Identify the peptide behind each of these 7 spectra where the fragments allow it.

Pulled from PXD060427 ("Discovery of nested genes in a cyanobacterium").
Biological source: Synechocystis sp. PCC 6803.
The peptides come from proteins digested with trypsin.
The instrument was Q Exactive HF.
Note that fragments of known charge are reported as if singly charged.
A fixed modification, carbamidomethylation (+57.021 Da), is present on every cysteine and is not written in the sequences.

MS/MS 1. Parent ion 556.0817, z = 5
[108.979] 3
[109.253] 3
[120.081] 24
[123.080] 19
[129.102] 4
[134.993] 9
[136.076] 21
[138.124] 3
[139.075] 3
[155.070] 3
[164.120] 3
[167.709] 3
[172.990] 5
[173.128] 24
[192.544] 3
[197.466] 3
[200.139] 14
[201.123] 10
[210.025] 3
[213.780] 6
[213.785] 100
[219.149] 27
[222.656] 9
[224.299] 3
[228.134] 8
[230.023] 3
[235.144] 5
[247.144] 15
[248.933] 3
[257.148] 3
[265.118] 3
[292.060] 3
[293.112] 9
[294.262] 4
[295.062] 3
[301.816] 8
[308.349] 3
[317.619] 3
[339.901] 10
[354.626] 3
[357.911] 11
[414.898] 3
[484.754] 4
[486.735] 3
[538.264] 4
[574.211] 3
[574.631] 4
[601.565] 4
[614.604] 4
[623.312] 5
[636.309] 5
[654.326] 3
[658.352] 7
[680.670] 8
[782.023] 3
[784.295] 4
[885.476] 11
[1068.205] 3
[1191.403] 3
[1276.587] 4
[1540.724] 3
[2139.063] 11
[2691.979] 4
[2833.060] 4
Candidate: VFVYEVSGLRQTDANENSAHDIRR 60%; or none of these 40%
Neutral mass: 2775.372 Da
Fragment assignments:
[108.979] 3 unassigned
[109.253] 3 unassigned
[120.081] 24 Imm-F
[123.080] 19 unassigned
[129.102] 4 unassigned
[134.993] 9 unassigned
[136.076] 21 Imm-Y
[138.124] 3 unassigned
[139.075] 3 unassigned
[155.070] 3 unassigned
[164.120] 3 unassigned
[167.709] 3 unassigned
[172.990] 5 unassigned
[173.128] 24 unassigned
[192.544] 3 unassigned
[197.466] 3 unassigned
[200.139] 14 unassigned
[201.123] 10 unassigned
[210.025] 3 unassigned
[213.780] 6 unassigned
[213.785] 100 unassigned
[219.149] 27 a2
[222.656] 9 y3^2
[224.299] 3 unassigned
[228.134] 8 unassigned
[230.023] 3 unassigned
[235.144] 5 unassigned
[247.144] 15 b2
[248.933] 3 unassigned
[257.148] 3 unassigned
[265.118] 3 unassigned
[292.060] 3 unassigned
[293.112] 9 unassigned
[294.262] 4 unassigned
[295.062] 3 unassigned
[301.816] 8 unassigned
[308.349] 3 unassigned
[317.619] 3 unassigned
[339.901] 10 unassigned
[354.626] 3 unassigned
[357.911] 11 unassigned
[414.898] 3 unassigned
[484.754] 4 y8^2
[486.735] 3 unassigned
[538.264] 4 unassigned
[574.211] 3 unassigned
[574.631] 4 unassigned
[601.565] 4 unassigned
[614.604] 4 unassigned
[623.312] 5 unassigned
[636.309] 5 unassigned
[654.326] 3 unassigned
[658.352] 7 unassigned
[680.670] 8 y18^3
[782.023] 3 unassigned
[784.295] 4 unassigned
[885.476] 11 unassigned
[1068.205] 3 unassigned
[1191.403] 3 unassigned
[1276.587] 4 unassigned
[1540.724] 3 unassigned
[2139.063] 11 y19
[2691.979] 4 unassigned
[2833.060] 4 unassigned

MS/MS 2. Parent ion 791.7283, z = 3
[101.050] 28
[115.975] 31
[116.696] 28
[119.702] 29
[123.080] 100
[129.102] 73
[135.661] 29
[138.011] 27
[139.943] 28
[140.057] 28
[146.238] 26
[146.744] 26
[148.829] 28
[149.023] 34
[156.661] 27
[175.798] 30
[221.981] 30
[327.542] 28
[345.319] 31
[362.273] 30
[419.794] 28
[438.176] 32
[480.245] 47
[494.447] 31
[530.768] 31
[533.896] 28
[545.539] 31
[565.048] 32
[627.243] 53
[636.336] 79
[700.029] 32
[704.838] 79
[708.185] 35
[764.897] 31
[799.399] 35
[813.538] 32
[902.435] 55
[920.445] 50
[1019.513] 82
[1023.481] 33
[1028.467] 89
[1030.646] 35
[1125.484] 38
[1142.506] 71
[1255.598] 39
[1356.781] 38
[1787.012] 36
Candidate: KQGFTDAATVVINNDYGVGFEK 90%
Chemical formula: C106H161N27O35
Precursor mass error: -0.7 ppm
Share of listed intensity explained: 35%
Cleavages seen: 8 of 21
Neutral mass: 2372.163 Da
Fragment assignments:
[101.050] 28 unassigned
[115.975] 31 unassigned
[116.696] 28 unassigned
[119.702] 29 unassigned
[123.080] 100 unassigned
[129.102] 73 y1-H2O
[135.661] 29 unassigned
[138.011] 27 unassigned
[139.943] 28 unassigned
[140.057] 28 unassigned
[146.238] 26 unassigned
[146.744] 26 unassigned
[148.829] 28 unassigned
[149.023] 34 unassigned
[156.661] 27 unassigned
[175.798] 30 unassigned
[221.981] 30 unassigned
[327.542] 28 unassigned
[345.319] 31 unassigned
[362.273] 30 unassigned
[419.794] 28 unassigned
[438.176] 32 unassigned
[480.245] 47 y4
[494.447] 31 unassigned
[530.768] 31 unassigned
[533.896] 28 unassigned
[545.539] 31 unassigned
[565.048] 32 unassigned
[627.243] 53 unassigned
[636.336] 79 y6
[700.029] 32 unassigned
[704.838] 79 unassigned
[708.185] 35 unassigned
[764.897] 31 unassigned
[799.399] 35 y7
[813.538] 32 unassigned
[902.435] 55 b9-H2O
[920.445] 50 b9
[1019.513] 82 b10
[1023.481] 33 unassigned
[1028.467] 89 y9
[1030.646] 35 unassigned
[1125.484] 38 y10-NH3
[1142.506] 71 y10
[1255.598] 39 y11
[1356.781] 38 unassigned
[1787.012] 36 unassigned

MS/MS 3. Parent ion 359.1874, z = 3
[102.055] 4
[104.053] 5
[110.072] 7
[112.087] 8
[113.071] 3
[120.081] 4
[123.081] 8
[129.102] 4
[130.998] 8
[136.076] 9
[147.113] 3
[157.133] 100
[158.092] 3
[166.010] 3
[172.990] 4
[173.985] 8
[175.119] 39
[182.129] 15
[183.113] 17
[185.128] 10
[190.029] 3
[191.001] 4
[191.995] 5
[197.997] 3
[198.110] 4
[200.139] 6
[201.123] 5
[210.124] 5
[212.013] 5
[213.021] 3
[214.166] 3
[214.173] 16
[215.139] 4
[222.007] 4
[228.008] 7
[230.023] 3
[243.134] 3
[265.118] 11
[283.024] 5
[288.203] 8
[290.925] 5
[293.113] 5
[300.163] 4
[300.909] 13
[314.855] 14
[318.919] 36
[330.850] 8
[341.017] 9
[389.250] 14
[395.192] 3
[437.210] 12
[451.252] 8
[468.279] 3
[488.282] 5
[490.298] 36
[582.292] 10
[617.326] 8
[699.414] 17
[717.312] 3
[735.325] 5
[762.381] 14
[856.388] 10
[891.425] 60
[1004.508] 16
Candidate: AIEYMHRR 99%
Chemical formula: C46H74N16O12S
Precursor mass error: +1.0 ppm
Share of listed intensity explained: 49%
Cleavages seen: 6 of 7
Neutral mass: 1074.540 Da
Fragment assignments:
[102.055] 4 Imm-E
[104.053] 5 Imm-M
[110.072] 7 Imm-H
[112.087] 8 Imm-R-NH3
[113.071] 3 unassigned
[120.081] 4 unassigned
[123.081] 8 unassigned
[129.102] 4 unassigned
[130.998] 8 unassigned
[136.076] 9 Imm-Y
[147.113] 3 unassigned
[157.133] 100 a2
[158.092] 3 y1-NH3
[166.010] 3 unassigned
[172.990] 4 unassigned
[173.985] 8 unassigned
[175.119] 39 y1
[182.129] 15 unassigned
[183.113] 17 unassigned
[185.128] 10 b2
[190.029] 3 unassigned
[191.001] 4 unassigned
[191.995] 5 unassigned
[197.997] 3 unassigned
[198.110] 4 unassigned
[200.139] 6 unassigned
[201.123] 5 unassigned
[210.124] 5 unassigned
[212.013] 5 unassigned
[213.021] 3 unassigned
[214.166] 3 unassigned
[214.173] 16 unassigned
[215.139] 4 internal IE-CO
[222.007] 4 unassigned
[228.008] 7 unassigned
[230.023] 3 unassigned
[243.134] 3 internal IE
[265.118] 11 internal EY-CO
[283.024] 5 unassigned
[288.203] 8 unassigned
[290.925] 5 unassigned
[293.113] 5 internal EY
[300.163] 4 y4^2
[300.909] 13 unassigned
[314.855] 14 unassigned
[318.919] 36 unassigned
[330.850] 8 unassigned
[341.017] 9 unassigned
[389.250] 14 unassigned
[395.192] 3 unassigned
[437.210] 12 y6-H2O^2
[451.252] 8 y3-NH3
[468.279] 3 y3
[488.282] 5 unassigned
[490.298] 36 unassigned
[582.292] 10 y4-NH3
[617.326] 8 unassigned
[699.414] 17 unassigned
[717.312] 3 unassigned
[735.325] 5 unassigned
[762.381] 14 y5
[856.388] 10 unassigned
[891.425] 60 y6
[1004.508] 16 y7

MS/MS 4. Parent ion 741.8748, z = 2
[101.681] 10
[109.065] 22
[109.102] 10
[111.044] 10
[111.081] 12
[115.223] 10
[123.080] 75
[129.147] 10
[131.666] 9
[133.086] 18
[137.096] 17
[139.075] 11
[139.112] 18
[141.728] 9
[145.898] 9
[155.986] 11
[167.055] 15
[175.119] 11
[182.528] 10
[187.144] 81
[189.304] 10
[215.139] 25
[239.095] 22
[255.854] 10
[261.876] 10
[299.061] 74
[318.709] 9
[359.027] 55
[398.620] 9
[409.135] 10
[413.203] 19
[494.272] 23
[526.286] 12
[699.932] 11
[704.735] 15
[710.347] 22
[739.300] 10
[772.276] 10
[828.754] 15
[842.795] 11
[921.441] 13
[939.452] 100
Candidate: TLTDLGTATDVGYR 90%
Chemical formula: C63H103N17O24
Precursor mass error: -0.8 ppm
Share of listed intensity explained: 35%
Cleavages seen: 5 of 13
Neutral mass: 1481.735 Da
Fragment assignments:
[101.681] 10 unassigned
[109.065] 22 unassigned
[109.102] 10 unassigned
[111.044] 10 unassigned
[111.081] 12 unassigned
[115.223] 10 unassigned
[123.080] 75 unassigned
[129.147] 10 unassigned
[131.666] 9 unassigned
[133.086] 18 unassigned
[137.096] 17 unassigned
[139.075] 11 unassigned
[139.112] 18 unassigned
[141.728] 9 unassigned
[145.898] 9 unassigned
[155.986] 11 unassigned
[167.055] 15 unassigned
[175.119] 11 y1
[182.528] 10 unassigned
[187.144] 81 a2
[189.304] 10 unassigned
[215.139] 25 b2
[239.095] 22 unassigned
[255.854] 10 unassigned
[261.876] 10 unassigned
[299.061] 74 unassigned
[318.709] 9 unassigned
[359.027] 55 unassigned
[398.620] 9 unassigned
[409.135] 10 unassigned
[413.203] 19 b4-H2O
[494.272] 23 y4
[526.286] 12 b5-H2O
[699.932] 11 unassigned
[704.735] 15 unassigned
[710.347] 22 y6
[739.300] 10 unassigned
[772.276] 10 unassigned
[828.754] 15 unassigned
[842.795] 11 unassigned
[921.441] 13 y9-H2O
[939.452] 100 y9

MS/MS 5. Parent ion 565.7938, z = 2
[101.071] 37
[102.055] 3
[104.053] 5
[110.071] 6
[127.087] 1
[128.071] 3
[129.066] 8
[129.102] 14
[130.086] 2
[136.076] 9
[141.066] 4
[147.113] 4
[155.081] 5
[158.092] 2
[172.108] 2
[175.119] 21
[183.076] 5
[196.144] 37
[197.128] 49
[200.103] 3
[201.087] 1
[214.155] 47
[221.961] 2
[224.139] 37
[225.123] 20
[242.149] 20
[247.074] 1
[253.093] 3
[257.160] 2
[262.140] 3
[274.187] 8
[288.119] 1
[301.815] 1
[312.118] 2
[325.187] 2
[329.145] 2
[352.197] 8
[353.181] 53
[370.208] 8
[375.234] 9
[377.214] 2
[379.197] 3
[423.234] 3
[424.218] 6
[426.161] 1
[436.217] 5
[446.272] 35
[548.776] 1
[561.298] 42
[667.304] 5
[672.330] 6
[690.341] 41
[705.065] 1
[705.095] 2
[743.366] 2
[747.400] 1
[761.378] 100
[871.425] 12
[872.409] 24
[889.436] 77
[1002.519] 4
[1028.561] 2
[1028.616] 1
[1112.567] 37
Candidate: QLQAEDATVR 99%
Chemical formula: C46H79N15O18
Precursor mass error: +0.3 ppm
Share of listed intensity explained: 76%
Cleavages seen: 9 of 9
Neutral mass: 1129.573 Da
Fragment assignments:
[101.071] 37 a1
[102.055] 3 Imm-E
[104.053] 5 unassigned
[110.071] 6 unassigned
[127.087] 1 unassigned
[128.071] 3 unassigned
[129.066] 8 unassigned
[129.102] 14 unassigned
[130.086] 2 unassigned
[136.076] 9 unassigned
[141.066] 4 unassigned
[147.113] 4 unassigned
[155.081] 5 unassigned
[158.092] 2 y1-NH3
[172.108] 2 internal QA-CO
[175.119] 21 y1
[183.076] 5 internal AE-H2O
[196.144] 37 unassigned
[197.128] 49 unassigned
[200.103] 3 internal QA
[201.087] 1 internal AE
[214.155] 47 a2
[221.961] 2 unassigned
[224.139] 37 b2-H2O
[225.123] 20 b2-NH3
[242.149] 20 b2
[247.074] 1 unassigned
[253.093] 3 unassigned
[257.160] 2 y2-NH3
[262.140] 3 unassigned
[274.187] 8 y2
[288.119] 1 internal DAT
[301.815] 1 unassigned
[312.118] 2 unassigned
[325.187] 2 unassigned
[329.145] 2 internal QAE
[352.197] 8 b3-H2O
[353.181] 53 b3-NH3
[370.208] 8 b3
[375.234] 9 y3
[377.214] 2 unassigned
[379.197] 3 unassigned
[423.234] 3 b4-H2O
[424.218] 6 b4-NH3
[426.161] 1 unassigned
[436.217] 5 y8-H2O^2
[446.272] 35 y4
[548.776] 1 unassigned
[561.298] 42 y5
[667.304] 5 b6-H2O
[672.330] 6 y6-H2O
[690.341] 41 y6
[705.065] 1 unassigned
[705.095] 2 unassigned
[743.366] 2 y7-H2O
[747.400] 1 unassigned
[761.378] 100 y7
[871.425] 12 y8-H2O
[872.409] 24 y8-NH3
[889.436] 77 y8
[1002.519] 4 y9
[1028.561] 2 unassigned
[1028.616] 1 unassigned
[1112.567] 37 unassigned

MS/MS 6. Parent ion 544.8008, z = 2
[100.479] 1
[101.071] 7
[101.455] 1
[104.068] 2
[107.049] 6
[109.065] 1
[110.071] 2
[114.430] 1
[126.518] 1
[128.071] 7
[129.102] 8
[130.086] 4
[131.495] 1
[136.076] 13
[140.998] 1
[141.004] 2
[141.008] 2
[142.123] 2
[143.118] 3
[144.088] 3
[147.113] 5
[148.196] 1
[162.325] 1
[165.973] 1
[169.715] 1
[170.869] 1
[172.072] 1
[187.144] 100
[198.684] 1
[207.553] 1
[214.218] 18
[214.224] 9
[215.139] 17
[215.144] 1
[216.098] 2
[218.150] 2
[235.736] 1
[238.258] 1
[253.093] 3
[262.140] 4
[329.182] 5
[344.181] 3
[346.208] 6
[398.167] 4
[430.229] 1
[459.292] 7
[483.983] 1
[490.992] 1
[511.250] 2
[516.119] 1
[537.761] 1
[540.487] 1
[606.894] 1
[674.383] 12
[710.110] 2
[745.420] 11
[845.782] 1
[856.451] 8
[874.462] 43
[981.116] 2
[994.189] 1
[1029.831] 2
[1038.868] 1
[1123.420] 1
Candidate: TIEASQLQAK 99%
Chemical formula: C46H81N13O17
Precursor mass error: -0.3 ppm
Share of listed intensity explained: 66%
Cleavages seen: 7 of 9
Neutral mass: 1087.587 Da
Fragment assignments:
[100.479] 1 unassigned
[101.071] 7 Imm-Q
[101.455] 1 unassigned
[104.068] 2 unassigned
[107.049] 6 unassigned
[109.065] 1 unassigned
[110.071] 2 unassigned
[114.430] 1 unassigned
[126.518] 1 unassigned
[128.071] 7 unassigned
[129.102] 8 y1-H2O
[130.086] 4 y1-NH3
[131.495] 1 unassigned
[136.076] 13 unassigned
[140.998] 1 unassigned
[141.004] 2 unassigned
[141.008] 2 unassigned
[142.123] 2 unassigned
[143.118] 3 unassigned
[144.088] 3 unassigned
[147.113] 5 y1
[148.196] 1 unassigned
[162.325] 1 unassigned
[165.973] 1 unassigned
[169.715] 1 unassigned
[170.869] 1 unassigned
[172.072] 1 unassigned
[187.144] 100 a2
[198.684] 1 unassigned
[207.553] 1 unassigned
[214.218] 18 unassigned
[214.224] 9 unassigned
[215.139] 17 b2
[215.144] 1 unassigned
[216.098] 2 internal SQ
[218.150] 2 y2
[235.736] 1 unassigned
[238.258] 1 unassigned
[253.093] 3 unassigned
[262.140] 4 unassigned
[329.182] 5 y3-NH3
[344.181] 3 b3
[346.208] 6 y3
[398.167] 4 unassigned
[430.229] 1 unassigned
[459.292] 7 y4
[483.983] 1 unassigned
[490.992] 1 unassigned
[511.250] 2 unassigned
[516.119] 1 unassigned
[537.761] 1 unassigned
[540.487] 1 unassigned
[606.894] 1 unassigned
[674.383] 12 y6
[710.110] 2 unassigned
[745.420] 11 y7
[845.782] 1 unassigned
[856.451] 8 y8-H2O
[874.462] 43 y8
[981.116] 2 unassigned
[994.189] 1 unassigned
[1029.831] 2 unassigned
[1038.868] 1 unassigned
[1123.420] 1 unassigned

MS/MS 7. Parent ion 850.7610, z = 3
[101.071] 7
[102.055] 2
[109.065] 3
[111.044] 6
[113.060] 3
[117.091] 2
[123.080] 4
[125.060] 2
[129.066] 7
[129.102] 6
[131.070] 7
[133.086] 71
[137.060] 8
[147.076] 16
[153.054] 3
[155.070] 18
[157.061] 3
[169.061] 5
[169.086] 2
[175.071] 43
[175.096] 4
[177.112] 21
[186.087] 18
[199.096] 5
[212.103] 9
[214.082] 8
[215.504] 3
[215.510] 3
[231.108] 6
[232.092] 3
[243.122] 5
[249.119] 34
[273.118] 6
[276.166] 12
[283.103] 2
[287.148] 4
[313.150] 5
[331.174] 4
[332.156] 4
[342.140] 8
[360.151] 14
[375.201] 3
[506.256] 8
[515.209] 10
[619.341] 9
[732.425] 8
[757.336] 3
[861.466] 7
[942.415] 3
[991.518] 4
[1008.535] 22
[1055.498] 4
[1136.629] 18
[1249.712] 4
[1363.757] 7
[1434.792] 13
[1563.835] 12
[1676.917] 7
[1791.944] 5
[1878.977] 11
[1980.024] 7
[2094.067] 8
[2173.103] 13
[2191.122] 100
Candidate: SSGQPNTSDIEANIKFEILTETR 99%
Chemical formula: C108H176N30O41
Precursor mass error: +0.1 ppm
Share of listed intensity explained: 63%
Cleavages seen: 19 of 22
Neutral mass: 2549.261 Da
Fragment assignments:
[101.071] 7 Imm-Q
[102.055] 2 Imm-E
[109.065] 3 unassigned
[111.044] 6 unassigned
[113.060] 3 unassigned
[117.091] 2 unassigned
[123.080] 4 unassigned
[125.060] 2 unassigned
[129.066] 7 unassigned
[129.102] 6 unassigned
[131.070] 7 unassigned
[133.086] 71 unassigned
[137.060] 8 unassigned
[147.076] 16 a2
[153.054] 3 unassigned
[155.070] 18 unassigned
[157.061] 3 b2-H2O
[169.061] 5 unassigned
[169.086] 2 unassigned
[175.071] 43 b2
[175.096] 4 unassigned
[177.112] 21 unassigned
[186.087] 18 internal GQ
[199.096] 5 unassigned
[212.103] 9 internal PN
[214.082] 8 b3-H2O
[215.504] 3 unassigned
[215.510] 3 unassigned
[231.108] 6 unassigned
[232.092] 3 b3
[243.122] 5 unassigned
[249.119] 34 unassigned
[273.118] 6 internal SGQ
[276.166] 12 y2
[283.103] 2 unassigned
[287.148] 4 unassigned
[313.150] 5 internal PNT
[331.174] 4 unassigned
[332.156] 4 a4
[342.140] 8 b4-H2O
[360.151] 14 b4
[375.201] 3 unassigned
[506.256] 8 y4
[515.209] 10 internal PNTSD
[619.341] 9 y5
[732.425] 8 y6
[757.336] 3 unassigned
[861.466] 7 y7
[942.415] 3 unassigned
[991.518] 4 unassigned
[1008.535] 22 y8
[1055.498] 4 unassigned
[1136.629] 18 y9
[1249.712] 4 y10
[1363.757] 7 y11
[1434.792] 13 y12
[1563.835] 12 y13
[1676.917] 7 y14
[1791.944] 5 y15
[1878.977] 11 y16
[1980.024] 7 y17
[2094.067] 8 y18
[2173.103] 13 y19-H2O
[2191.122] 100 y19